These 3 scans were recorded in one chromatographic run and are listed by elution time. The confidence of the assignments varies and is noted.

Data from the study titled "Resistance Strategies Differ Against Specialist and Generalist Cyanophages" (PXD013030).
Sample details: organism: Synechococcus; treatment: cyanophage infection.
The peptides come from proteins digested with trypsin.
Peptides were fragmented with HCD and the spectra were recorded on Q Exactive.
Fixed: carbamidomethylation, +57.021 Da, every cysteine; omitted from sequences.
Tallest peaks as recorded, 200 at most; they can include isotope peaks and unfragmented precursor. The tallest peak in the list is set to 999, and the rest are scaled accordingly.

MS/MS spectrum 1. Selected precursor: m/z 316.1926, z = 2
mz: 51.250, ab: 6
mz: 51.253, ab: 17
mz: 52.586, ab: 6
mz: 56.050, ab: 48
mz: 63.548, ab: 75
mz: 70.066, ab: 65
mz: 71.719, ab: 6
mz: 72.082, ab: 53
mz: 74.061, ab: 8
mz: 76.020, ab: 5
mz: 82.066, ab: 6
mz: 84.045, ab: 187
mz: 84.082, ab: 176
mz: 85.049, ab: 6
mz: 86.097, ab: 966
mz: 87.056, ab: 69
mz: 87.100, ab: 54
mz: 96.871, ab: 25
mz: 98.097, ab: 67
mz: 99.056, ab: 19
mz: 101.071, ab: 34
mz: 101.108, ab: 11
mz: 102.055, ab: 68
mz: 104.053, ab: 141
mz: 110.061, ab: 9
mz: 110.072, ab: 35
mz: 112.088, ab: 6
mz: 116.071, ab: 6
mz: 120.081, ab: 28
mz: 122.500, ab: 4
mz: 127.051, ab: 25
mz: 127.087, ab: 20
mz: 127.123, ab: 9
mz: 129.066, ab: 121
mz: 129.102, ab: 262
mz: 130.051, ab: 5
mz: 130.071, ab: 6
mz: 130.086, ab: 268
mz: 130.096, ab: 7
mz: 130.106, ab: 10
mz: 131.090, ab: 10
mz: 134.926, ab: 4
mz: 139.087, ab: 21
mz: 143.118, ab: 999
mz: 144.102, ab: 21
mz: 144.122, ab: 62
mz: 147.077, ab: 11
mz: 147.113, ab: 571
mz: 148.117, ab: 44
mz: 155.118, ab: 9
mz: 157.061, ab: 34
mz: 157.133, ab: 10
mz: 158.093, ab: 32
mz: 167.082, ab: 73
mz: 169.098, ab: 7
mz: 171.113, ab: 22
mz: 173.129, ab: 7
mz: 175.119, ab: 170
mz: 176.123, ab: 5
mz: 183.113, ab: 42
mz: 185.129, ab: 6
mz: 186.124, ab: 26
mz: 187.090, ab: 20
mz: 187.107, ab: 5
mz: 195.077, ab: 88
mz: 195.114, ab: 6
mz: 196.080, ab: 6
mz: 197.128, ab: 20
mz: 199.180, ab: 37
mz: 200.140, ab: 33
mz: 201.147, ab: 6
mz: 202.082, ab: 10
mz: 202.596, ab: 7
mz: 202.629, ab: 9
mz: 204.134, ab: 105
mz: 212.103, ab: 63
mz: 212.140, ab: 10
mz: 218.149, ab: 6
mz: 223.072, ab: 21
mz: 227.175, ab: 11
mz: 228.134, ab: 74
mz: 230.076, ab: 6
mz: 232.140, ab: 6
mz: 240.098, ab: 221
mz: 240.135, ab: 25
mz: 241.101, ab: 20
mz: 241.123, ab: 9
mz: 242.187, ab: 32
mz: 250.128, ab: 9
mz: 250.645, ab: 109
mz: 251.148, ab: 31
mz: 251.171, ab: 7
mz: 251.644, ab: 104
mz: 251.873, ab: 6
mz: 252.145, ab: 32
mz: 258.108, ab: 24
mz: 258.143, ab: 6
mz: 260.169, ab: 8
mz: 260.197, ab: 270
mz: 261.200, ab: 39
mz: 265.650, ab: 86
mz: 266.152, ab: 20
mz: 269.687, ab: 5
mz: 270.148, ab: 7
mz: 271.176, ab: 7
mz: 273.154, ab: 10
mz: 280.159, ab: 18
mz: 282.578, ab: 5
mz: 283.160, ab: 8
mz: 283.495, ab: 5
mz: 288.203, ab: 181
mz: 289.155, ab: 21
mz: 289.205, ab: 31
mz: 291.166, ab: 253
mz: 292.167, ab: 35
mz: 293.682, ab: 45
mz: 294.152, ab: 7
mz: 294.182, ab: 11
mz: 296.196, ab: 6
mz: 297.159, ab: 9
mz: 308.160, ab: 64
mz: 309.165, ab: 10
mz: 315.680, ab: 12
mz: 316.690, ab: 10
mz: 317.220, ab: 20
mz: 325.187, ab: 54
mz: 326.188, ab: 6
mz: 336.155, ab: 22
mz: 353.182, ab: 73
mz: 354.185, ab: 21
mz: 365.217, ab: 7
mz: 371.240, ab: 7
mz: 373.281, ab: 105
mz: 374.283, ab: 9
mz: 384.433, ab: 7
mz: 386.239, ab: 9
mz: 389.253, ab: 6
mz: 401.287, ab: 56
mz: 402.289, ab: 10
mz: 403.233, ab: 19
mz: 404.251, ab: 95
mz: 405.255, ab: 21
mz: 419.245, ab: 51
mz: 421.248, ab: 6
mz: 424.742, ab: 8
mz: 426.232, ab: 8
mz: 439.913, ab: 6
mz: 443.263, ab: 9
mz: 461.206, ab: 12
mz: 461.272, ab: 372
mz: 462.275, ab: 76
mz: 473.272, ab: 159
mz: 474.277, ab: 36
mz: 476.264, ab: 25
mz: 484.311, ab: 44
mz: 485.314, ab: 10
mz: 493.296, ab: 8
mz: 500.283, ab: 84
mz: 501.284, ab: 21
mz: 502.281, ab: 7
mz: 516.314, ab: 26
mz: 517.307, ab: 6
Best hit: GAVLSGK
Assignment confidence: 65%
Also possible: something unlisted, probability 35%
Interpreted peaks:
* 86.097 = immonium L/I
* 147.113 = y1
* 130.086 = y1-NH3
* 129.102 = y1-H2O
* 291.166 = y3
* 84.082 = immonium K-NH3
* 129.066 = b2
* 204.134 = y2
* 404.251 = y4
* 228.134 = b3
* 87.100 = immonium L/I iso1
* 72.082 = immonium V
* 148.117 = y1 iso1
* 292.167 = y3 iso1
* 101.071 = a2
* 200.140 = a3
* 186.124 = y2-H2O
* 240.135 = internal-LSG-H2O
* 405.255 = y4 iso1
* 101.108 = immonium K
* 273.154 = y3-H2O
* 131.090 = y1-NH3 iso1
* 386.239 = y4-H2O
* 202.629 = y4^2
* 130.071 = b2 iso1
* 258.143 = internal-LSG
* 187.107 = y2-NH3

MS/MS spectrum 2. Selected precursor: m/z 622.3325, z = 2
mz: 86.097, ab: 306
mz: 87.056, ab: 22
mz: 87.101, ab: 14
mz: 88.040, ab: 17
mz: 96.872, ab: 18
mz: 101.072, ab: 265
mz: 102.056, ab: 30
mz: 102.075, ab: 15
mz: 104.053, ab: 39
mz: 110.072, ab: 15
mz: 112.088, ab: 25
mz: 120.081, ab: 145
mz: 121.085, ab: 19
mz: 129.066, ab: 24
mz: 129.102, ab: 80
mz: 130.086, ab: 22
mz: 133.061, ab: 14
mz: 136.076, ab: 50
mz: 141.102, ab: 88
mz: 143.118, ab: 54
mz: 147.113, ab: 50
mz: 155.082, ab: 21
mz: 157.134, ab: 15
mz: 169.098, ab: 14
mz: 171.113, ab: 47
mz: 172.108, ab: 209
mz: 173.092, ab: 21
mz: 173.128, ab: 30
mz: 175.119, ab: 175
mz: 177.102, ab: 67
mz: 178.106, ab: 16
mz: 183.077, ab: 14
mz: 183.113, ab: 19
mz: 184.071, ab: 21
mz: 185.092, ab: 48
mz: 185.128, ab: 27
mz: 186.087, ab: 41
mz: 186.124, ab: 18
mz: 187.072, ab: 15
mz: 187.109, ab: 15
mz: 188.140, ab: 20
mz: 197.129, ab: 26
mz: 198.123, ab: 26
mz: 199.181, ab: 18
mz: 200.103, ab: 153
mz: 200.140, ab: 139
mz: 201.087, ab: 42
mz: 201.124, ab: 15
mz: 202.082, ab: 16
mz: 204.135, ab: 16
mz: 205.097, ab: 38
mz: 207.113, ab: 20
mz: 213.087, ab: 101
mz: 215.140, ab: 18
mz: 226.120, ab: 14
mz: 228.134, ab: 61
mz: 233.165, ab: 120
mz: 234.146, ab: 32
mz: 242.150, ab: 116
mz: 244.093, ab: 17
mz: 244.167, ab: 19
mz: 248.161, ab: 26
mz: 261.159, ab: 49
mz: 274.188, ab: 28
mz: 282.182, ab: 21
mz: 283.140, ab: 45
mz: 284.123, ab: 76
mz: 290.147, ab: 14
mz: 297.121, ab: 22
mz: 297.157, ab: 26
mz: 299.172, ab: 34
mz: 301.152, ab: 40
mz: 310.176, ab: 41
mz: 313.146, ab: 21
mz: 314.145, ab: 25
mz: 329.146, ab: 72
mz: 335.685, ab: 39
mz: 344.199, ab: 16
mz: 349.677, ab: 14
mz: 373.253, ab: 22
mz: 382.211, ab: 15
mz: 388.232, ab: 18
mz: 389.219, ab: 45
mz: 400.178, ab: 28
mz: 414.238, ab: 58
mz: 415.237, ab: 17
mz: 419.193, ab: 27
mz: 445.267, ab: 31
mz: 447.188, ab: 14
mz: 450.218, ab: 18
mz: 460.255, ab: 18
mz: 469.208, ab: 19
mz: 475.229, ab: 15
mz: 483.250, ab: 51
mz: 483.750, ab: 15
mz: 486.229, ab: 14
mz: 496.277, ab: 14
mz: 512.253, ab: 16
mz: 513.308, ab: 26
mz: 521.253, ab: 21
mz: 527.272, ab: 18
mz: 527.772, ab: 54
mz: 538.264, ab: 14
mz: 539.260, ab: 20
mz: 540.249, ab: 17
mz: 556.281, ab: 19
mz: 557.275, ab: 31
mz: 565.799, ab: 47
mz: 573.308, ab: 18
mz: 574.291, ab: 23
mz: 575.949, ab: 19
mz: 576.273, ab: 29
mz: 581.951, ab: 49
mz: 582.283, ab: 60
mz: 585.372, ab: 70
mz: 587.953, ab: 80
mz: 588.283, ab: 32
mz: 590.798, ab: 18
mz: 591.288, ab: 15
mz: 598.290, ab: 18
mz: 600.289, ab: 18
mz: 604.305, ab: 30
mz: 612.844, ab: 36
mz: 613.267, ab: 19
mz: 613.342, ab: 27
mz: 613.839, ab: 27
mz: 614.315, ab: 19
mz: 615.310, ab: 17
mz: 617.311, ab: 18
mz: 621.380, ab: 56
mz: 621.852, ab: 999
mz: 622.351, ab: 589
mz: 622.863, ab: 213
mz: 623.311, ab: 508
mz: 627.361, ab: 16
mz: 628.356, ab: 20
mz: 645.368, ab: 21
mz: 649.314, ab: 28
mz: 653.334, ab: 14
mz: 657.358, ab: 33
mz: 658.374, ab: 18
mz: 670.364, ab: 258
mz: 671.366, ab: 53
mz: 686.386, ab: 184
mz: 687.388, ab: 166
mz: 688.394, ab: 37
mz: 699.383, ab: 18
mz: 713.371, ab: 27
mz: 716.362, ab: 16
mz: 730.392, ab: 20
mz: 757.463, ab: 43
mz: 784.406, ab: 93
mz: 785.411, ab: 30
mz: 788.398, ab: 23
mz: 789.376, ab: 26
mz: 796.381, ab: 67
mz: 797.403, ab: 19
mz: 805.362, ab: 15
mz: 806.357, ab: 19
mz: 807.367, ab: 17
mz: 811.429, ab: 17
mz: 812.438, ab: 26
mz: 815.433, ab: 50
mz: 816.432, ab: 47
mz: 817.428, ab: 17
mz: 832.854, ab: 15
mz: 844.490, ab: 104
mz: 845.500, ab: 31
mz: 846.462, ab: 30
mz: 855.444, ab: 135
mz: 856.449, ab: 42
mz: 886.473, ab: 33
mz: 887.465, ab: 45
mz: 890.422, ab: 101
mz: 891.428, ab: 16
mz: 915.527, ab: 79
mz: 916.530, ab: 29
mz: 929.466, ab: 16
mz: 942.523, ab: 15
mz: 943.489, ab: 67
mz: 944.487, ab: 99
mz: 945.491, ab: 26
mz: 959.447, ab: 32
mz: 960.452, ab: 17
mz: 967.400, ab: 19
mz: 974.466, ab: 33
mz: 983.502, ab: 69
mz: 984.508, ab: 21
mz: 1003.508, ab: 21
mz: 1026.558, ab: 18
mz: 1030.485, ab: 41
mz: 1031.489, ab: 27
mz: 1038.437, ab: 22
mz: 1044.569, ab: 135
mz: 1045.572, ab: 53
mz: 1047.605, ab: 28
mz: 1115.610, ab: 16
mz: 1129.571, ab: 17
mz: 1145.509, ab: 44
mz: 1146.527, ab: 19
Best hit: no peptide assigned

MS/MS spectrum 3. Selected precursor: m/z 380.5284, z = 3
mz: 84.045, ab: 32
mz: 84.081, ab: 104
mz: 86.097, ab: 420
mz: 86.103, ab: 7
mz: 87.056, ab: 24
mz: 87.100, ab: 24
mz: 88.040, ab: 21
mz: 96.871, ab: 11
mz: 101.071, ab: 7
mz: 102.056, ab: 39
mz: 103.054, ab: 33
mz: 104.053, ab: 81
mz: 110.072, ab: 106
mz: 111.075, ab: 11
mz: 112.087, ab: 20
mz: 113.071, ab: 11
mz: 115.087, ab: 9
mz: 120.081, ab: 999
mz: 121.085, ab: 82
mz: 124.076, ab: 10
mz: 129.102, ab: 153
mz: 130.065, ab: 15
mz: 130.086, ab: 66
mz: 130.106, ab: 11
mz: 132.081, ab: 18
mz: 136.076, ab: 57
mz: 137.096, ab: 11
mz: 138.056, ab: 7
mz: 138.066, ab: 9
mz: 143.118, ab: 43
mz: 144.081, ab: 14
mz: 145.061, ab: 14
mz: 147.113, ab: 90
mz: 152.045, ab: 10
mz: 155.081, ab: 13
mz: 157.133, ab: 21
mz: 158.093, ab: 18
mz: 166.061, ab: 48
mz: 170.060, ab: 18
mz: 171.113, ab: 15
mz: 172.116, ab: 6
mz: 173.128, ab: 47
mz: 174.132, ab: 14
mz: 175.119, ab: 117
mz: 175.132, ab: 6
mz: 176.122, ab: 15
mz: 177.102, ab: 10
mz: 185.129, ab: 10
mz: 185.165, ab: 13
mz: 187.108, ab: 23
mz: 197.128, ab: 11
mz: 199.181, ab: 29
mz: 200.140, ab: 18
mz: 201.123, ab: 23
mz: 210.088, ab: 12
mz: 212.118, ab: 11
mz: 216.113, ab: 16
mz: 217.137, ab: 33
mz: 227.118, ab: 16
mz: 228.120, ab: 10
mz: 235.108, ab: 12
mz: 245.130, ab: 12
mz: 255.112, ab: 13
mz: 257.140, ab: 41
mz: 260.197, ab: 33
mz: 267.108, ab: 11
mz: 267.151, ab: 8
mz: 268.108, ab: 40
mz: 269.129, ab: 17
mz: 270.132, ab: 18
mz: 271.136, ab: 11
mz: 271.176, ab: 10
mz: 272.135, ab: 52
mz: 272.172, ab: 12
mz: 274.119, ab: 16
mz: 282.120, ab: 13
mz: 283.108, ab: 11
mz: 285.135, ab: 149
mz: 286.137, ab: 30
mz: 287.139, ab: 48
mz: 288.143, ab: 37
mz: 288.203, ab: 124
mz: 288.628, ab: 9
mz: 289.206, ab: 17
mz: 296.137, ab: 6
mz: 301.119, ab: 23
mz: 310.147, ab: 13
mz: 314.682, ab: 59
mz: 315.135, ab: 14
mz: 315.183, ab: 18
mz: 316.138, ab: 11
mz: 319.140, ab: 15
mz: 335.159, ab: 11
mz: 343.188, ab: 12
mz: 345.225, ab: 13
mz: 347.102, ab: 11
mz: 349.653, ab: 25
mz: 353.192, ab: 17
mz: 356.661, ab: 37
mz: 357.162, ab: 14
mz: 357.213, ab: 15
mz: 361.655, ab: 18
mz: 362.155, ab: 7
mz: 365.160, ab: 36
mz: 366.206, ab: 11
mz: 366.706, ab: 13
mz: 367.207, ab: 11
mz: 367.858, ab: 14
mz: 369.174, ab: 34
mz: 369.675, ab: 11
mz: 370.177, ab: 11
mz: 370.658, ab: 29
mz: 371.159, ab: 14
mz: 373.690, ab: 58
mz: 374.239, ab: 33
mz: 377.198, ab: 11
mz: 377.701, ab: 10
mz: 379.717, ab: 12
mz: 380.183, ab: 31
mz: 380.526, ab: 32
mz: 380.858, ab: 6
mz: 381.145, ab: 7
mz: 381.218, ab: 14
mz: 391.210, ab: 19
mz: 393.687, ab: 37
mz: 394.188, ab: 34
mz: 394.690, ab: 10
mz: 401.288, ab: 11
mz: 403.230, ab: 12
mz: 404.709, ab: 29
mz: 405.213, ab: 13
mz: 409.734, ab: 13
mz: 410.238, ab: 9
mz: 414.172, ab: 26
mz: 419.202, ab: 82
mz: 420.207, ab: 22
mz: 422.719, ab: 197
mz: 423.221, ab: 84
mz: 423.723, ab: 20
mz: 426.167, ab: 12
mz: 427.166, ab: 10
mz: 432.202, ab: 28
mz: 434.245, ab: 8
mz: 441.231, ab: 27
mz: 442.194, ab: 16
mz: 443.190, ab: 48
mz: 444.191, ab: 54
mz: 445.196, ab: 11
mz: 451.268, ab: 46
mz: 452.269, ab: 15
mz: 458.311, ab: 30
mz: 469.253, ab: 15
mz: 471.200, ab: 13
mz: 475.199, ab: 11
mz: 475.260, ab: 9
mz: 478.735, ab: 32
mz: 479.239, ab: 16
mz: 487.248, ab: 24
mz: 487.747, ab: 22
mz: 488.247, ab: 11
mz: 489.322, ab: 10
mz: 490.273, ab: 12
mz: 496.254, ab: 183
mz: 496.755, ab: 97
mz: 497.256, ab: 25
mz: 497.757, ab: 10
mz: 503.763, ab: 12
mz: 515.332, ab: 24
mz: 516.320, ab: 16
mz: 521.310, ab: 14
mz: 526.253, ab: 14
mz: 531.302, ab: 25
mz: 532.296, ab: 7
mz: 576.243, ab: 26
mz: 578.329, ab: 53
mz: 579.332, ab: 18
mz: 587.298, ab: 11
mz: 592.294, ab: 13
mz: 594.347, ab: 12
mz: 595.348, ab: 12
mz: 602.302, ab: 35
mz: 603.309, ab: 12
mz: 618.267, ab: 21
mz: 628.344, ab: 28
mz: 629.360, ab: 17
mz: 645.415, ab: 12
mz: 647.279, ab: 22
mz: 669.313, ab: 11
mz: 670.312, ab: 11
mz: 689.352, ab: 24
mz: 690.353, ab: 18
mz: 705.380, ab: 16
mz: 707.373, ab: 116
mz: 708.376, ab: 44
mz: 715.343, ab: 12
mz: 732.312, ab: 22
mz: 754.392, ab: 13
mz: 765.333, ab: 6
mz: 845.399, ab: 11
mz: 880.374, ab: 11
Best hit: unidentified